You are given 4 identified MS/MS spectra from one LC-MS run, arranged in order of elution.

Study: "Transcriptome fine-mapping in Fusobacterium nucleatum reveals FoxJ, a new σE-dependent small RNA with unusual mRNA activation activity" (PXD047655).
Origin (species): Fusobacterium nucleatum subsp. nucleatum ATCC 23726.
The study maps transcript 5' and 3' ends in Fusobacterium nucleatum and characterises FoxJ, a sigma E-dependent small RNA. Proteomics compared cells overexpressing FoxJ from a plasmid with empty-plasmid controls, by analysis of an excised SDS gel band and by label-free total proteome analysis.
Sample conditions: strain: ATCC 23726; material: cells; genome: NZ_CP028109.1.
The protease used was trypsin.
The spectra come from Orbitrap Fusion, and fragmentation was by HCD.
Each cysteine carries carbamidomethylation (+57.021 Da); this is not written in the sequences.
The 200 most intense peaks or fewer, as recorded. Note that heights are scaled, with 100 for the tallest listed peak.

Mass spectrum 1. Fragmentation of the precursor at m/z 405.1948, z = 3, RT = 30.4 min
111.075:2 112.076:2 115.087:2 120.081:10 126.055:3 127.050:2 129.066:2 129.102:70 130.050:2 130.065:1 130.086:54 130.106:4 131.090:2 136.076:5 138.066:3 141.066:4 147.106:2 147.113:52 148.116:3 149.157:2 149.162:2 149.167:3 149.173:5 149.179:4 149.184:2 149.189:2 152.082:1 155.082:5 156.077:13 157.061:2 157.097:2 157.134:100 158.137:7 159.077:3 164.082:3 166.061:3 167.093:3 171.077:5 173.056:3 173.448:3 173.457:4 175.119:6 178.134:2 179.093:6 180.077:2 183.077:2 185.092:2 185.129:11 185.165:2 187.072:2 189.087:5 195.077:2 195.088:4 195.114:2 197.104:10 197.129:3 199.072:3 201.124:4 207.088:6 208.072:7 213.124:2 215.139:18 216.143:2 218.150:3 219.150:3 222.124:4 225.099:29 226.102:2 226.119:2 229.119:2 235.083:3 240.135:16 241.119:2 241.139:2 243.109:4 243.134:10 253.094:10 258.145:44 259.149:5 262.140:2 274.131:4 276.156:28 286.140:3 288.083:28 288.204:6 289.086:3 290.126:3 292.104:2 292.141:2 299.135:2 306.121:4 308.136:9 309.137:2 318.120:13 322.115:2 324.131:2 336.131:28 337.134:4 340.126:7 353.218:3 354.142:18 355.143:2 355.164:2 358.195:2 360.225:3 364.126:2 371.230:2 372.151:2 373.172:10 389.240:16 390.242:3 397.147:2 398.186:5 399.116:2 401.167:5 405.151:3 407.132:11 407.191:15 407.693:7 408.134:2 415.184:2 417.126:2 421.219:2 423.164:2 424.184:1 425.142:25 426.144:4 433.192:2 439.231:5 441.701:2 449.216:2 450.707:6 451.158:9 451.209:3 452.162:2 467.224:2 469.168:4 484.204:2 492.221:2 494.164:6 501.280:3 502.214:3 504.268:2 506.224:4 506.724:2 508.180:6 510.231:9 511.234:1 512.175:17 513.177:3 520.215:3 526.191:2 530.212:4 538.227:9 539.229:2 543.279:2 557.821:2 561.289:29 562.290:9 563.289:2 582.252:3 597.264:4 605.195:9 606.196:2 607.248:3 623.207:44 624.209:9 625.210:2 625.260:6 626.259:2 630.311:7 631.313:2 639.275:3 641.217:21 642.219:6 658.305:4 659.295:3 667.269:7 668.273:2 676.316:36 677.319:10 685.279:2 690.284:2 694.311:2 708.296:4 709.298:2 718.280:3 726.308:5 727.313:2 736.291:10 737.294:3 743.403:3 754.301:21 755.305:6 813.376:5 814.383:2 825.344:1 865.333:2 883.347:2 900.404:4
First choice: ALESHDGDIEK
Confidence: 99%
Calculated mass: 1212.5622 Da | Cleavages seen: 9 of 10 | Protein's organism: Fusobacterium nucleatum | Precursor neutral mass: 1212.563 Da
Assignments:
y_1 147.113
y_2 276.156
y_3 389.240
y_4 504.268
y_5 561.289
y_6 676.316
y_7 813.376
y_7(2+) 407.191
y_8 900.404
y_8(2+) 450.707
b_2 185.129
b_8 825.344
y_1-H2O 129.102
y_1-NH3 130.086
y_2-H2O 258.145
y_3-H2O 371.230
y_5-H2O 543.279
y_6-H2O 658.305
y_6-NH3 659.295
y_7-H2O(2+) 398.186
y_8-H2O(2+) 441.701
y_9-H2O(2+) 506.224
a_2 157.134
internal GDI 286.140
internal DGD 288.083
internal SHD-H2O 322.115
internal ESH-H2O 336.131
internal SHD 340.126
internal ESH 354.142
internal SHDG 397.147
internal DGDI 401.167
internal GDIE 415.184
internal HDGD 425.142
internal LESH 467.224
internal ESHD 469.168
y_1-NH3 13C 131.090
y_1 13C 148.116
a_2 13C 158.137
y_2-H2O 13C 259.149
internal DGD 13C 289.086
internal ESH-H2O 13C 337.134
internal ESH 13C 355.143
y_3 13C 390.242
y_7(2+) 13C 407.693
internal HDGD 13C 426.144
y_8(2+) 13C 451.209
y_9-H2O(2+) 13C 506.724
y_5 13C 562.290
y_5 13C2 563.289
y_6 13C 677.319
y_7 13C 814.383

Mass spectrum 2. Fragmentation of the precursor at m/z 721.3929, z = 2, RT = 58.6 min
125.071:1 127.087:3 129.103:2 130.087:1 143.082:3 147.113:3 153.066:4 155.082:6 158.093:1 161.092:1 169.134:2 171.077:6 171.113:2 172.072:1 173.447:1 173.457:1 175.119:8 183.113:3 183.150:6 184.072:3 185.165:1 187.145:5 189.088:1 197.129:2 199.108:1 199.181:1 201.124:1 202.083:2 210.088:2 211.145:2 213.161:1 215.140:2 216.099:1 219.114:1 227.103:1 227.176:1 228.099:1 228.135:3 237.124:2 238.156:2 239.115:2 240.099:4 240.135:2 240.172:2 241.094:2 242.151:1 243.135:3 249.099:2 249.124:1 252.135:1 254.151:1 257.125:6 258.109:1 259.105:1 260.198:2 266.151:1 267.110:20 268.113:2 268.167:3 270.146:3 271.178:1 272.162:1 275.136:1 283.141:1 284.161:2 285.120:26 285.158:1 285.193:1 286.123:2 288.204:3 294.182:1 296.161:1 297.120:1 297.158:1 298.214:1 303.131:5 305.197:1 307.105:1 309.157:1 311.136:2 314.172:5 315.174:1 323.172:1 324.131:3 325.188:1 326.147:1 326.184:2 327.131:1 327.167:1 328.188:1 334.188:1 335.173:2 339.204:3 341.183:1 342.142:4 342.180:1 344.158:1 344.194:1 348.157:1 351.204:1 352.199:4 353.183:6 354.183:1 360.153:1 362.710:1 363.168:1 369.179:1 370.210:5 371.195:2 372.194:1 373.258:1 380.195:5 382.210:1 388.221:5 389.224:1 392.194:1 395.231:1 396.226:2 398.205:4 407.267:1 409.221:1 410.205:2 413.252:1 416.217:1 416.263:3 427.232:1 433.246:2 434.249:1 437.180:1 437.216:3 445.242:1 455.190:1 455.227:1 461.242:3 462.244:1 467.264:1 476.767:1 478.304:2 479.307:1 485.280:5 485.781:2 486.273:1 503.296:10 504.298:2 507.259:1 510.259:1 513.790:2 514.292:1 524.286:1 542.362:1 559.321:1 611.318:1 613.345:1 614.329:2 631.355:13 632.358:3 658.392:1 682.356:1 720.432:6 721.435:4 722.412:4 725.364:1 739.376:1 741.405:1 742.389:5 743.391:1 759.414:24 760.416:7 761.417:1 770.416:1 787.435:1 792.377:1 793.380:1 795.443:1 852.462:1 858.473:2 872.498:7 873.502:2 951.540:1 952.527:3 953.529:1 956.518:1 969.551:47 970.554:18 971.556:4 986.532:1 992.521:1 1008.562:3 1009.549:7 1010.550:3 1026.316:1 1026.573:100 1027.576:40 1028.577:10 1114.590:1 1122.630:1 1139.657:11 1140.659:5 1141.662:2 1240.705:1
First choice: GGSTIGPIQQSQIR
Confidence: 99%
Calculated mass: 1440.7685 Da | Cleavages seen: 11 of 13 | Protein's organism: Fusobacterium nucleatum | Precursor neutral mass: 1440.771 Da
Assignments:
y_1 175.119
y_2 288.204
y_3 416.263
y_4 503.296
y_5 631.355
y_6 759.414
y_7 872.498
y_8 969.551
y_8(2+) 485.280
y_9 1026.573
y_9(2+) 513.790
y_10 1139.657
y_11 1240.705
b_3 202.083
b_4 303.131
b_5 416.217
y_1-NH3 158.093
y_2-NH3 271.178
y_4-NH3 486.273
y_5-H2O 613.345
y_5-NH3 614.329
y_6-H2O 741.405
y_6-NH3 742.389
y_8-H2O 951.540
y_8-NH3 952.527
y_8-NH3(2+) 476.767
y_9-H2O 1008.562
y_9-NH3 1009.549
y_10-NH3 1122.630
b_3-H2O 184.072
b_4-H2O 285.120
b_5-H2O 398.205
b_6-H2O 455.227
a_4 275.136
a_5 388.221
internal GP-CO 127.087
internal GP 155.082
internal ST-CO 161.092
internal ST-H2O 171.077
internal IG 171.113
internal PI-CO 183.150
internal TI-CO 187.145
internal ST 189.088
internal TI-H2O 197.129
internal PI 211.145
internal TI 215.140
internal QS 216.099
internal IQ 242.151
internal TIG-H2O 254.151
internal QQ 257.125
internal IGP 268.167
internal TIG 272.162
internal QQS-H2O 326.147
internal PIQ 339.204
internal QQS 344.158
internal IQQ 370.210
internal GPIQ 396.226
internal PIQQ 467.264
internal PIQQSQ 682.356
b_4-H2O 13C 286.123
a_5 13C 389.224
y_8(2+) 13C 485.781
y_4 13C 504.298
y_9(2+) 13C 514.292
y_5 13C 632.358
y_6-NH3 13C 743.391
y_6 13C 760.416
y_6 13C2 761.417
y_7 13C 873.502
y_8-NH3 13C 953.529
y_8 13C 970.554
y_8 13C2 971.556
y_9-NH3 13C 1010.550
y_9 13C 1027.576
y_9 13C2 1028.577
y_10 13C 1140.659
y_10 13C2 1141.662

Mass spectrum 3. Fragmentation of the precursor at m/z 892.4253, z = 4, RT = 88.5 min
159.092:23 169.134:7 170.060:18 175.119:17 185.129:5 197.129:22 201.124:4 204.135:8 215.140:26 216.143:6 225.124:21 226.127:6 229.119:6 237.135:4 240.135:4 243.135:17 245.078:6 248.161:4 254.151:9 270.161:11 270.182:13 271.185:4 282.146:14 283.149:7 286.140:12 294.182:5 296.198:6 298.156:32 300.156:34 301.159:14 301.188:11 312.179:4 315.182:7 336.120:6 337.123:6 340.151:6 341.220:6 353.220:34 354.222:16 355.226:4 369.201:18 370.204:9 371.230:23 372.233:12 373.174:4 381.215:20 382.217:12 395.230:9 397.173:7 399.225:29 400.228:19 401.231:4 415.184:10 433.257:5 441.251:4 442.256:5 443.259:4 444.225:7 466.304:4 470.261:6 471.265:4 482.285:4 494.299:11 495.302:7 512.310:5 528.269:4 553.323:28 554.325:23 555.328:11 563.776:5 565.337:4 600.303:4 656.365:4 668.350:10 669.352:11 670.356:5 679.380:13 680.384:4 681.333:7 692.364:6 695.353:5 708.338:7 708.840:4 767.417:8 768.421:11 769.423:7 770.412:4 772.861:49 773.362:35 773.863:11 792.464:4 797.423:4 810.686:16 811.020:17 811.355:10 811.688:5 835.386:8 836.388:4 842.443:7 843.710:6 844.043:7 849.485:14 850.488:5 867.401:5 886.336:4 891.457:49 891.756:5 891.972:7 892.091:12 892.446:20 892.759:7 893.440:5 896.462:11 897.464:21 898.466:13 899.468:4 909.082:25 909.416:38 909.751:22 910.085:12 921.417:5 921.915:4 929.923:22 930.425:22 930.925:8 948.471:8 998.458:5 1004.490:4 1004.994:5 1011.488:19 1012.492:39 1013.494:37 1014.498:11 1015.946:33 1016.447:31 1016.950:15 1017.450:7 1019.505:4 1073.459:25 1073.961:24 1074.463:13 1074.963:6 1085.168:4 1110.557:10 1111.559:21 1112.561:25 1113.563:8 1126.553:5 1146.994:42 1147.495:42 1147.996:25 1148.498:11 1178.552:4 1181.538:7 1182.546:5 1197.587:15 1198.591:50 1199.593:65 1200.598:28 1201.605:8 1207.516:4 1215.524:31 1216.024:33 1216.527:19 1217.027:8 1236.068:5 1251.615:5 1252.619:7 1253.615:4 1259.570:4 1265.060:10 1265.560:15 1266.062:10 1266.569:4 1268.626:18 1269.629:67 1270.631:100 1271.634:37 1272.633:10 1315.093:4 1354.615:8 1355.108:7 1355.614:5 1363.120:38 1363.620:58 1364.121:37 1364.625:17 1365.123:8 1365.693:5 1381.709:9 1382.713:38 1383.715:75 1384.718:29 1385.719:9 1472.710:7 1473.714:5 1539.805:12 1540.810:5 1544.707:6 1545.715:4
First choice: WKEDLGIPVVHFDGDQADERNFSTEQYNTR
Confidence: 90%
Calculated mass: 3565.6498 Da | Cleavages seen: 15 of 29 | Protein's organism: Fusobacterium nucleatum | Precursor neutral mass: 3565.672 Da
Assignments:
y_1 175.119
y_5 681.333
y_8 998.458
y_10 1259.570
y_11(2+) 708.338
y_12 1544.707
y_12(2+) 772.861
y_15(2+) 929.923
y_17(2+) 1015.946
y_18(2+) 1073.459
y_19(2+) 1146.994
y_20(2+) 1215.524
y_20(3+) 810.686
y_21(2+) 1265.060
y_21(3+) 843.710
y_23(2+) 1363.120
y_23(3+) 909.082
b_2 315.182
b_3 444.225
b_7 842.443
y_15-NH3(2+) 921.417
y_23-NH3(2+) 1354.615
b_2-NH3 298.156
internal DLG 286.140
internal PVV 296.198
internal KED 373.174
internal DLGI 399.225
internal EDLG 415.184
internal PVVH 433.257
internal PVVHFD 695.353
imm W 159.092
y_11(2+) 13C 708.840
y_12(2+) 13C 773.362
y_12(2+) 13C2 773.863
y_20(3+) 13C 811.020
y_20(3+) 13C2 811.355
y_20(3+) 13C3 811.688
y_21(3+) 13C 844.043
y_23(3+) 13C 909.416
y_23(3+) 13C2 909.751
y_23(3+) 13C3 910.085
y_15-NH3(2+) 13C 921.915
y_15(2+) 13C 930.425
y_15(2+) 13C2 930.925
y_17(2+) 13C 1016.447
y_17(2+) 13C2 1016.950
y_17(2+) 13C3 1017.450
y_18(2+) 13C 1073.961
y_18(2+) 13C2 1074.463
y_18(2+) 13C3 1074.963
y_19(2+) 13C 1147.495
y_19(2+) 13C2 1147.996
y_19(2+) 13C3 1148.498
y_20(2+) 13C 1216.024
y_20(2+) 13C2 1216.527
y_20(2+) 13C3 1217.027
y_21(2+) 13C 1265.560
y_21(2+) 13C2 1266.062
y_21(2+) 13C3 1266.569
y_23-NH3(2+) 13C 1355.108
y_23-NH3(2+) 13C2 1355.614
y_23(2+) 13C 1363.620
y_23(2+) 13C2 1364.121
y_23(2+) 13C3 1364.625
y_12 13C 1545.715

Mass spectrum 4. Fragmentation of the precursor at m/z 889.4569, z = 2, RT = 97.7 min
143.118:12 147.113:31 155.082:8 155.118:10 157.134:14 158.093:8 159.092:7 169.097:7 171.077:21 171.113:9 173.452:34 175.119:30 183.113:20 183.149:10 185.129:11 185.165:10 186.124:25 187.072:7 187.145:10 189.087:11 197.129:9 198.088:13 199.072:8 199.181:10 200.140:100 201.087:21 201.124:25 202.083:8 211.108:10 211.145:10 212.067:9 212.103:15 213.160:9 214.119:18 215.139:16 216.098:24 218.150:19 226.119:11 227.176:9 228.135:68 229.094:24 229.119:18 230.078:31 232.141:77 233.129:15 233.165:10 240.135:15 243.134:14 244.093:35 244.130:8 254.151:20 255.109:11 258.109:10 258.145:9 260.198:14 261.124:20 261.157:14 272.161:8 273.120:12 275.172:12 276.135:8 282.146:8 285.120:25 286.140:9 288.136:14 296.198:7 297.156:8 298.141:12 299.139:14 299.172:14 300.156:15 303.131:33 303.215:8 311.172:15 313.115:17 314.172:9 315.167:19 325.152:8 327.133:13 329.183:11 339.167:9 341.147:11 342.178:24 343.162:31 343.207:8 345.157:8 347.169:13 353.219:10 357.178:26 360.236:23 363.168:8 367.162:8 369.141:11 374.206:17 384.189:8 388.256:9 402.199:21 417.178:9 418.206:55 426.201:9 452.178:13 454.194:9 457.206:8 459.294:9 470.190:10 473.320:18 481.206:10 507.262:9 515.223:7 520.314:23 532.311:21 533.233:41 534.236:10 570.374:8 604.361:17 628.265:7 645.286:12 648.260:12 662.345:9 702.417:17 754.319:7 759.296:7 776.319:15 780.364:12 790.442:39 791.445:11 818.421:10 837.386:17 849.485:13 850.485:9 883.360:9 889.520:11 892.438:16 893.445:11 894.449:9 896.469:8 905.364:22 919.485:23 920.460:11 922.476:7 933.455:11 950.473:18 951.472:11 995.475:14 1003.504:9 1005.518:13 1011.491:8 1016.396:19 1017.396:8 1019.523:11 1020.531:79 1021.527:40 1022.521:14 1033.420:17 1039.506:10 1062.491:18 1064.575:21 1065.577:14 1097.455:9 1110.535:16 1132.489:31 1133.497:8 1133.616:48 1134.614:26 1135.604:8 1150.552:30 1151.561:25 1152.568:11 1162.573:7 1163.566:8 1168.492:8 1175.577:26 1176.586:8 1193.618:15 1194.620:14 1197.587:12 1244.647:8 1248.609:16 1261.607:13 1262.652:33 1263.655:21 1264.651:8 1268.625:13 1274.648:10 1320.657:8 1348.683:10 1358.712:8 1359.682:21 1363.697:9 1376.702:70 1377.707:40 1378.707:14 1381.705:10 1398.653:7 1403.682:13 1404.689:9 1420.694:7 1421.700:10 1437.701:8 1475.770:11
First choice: STNVNEITEWMIGRK
Confidence: 90%
Calculated mass: 1776.8829 Da | Cleavages seen: 13 of 14 | Protein's organism: Fusobacterium nucleatum | Precursor neutral mass: 1776.899 Da
Assignments:
y_1 147.113
y_2 303.215
y_3 360.236
y_4 473.320
y_5 604.361
y_6 790.442
y_7 919.485
y_8 1020.531
y_9 1133.616
y_10 1262.652
y_11 1376.702
y_12 1475.770
b_2 189.087
b_3 303.131
b_4 402.199
b_6 645.286
y_3-NH3 343.207
y_8-NH3 1003.504
y_10-H2O 1244.647
y_11-NH3 1359.682
b_2-H2O 171.077
b_3-H2O 285.120
b_4-H2O 384.189
b_6-NH3 628.265
a_4 374.206
internal VNE-H2O 325.152
internal NEI-H2O 339.167
internal VNE 343.162
internal NEI 357.178
internal TEW 417.178
internal NVNE 457.206
imm W 159.092
y_6 13C 791.445
y_8 13C 1021.527
y_8 13C2 1022.521
y_9 13C 1134.614
y_10 13C 1263.655
y_10 13C2 1264.651
y_11 13C 1377.707
y_11 13C2 1378.707
Another precursor seems to contribute: GGLSEAQHGIAELGTIVQEQDDADGR (3+, m/z 889.43): y_1 175.119, b_3 228.135, y_2 232.141, b_4 315.167, y_3 347.169, y_4 418.206, y_5 533.233, y_6 648.260, y_7 776.319, b_8 780.364, b_9 837.386, y_8 905.364, b_10 950.473, y_9 1033.420, y_10 1132.489, b_12 1150.552, b_14 1320.657, b_15 1421.700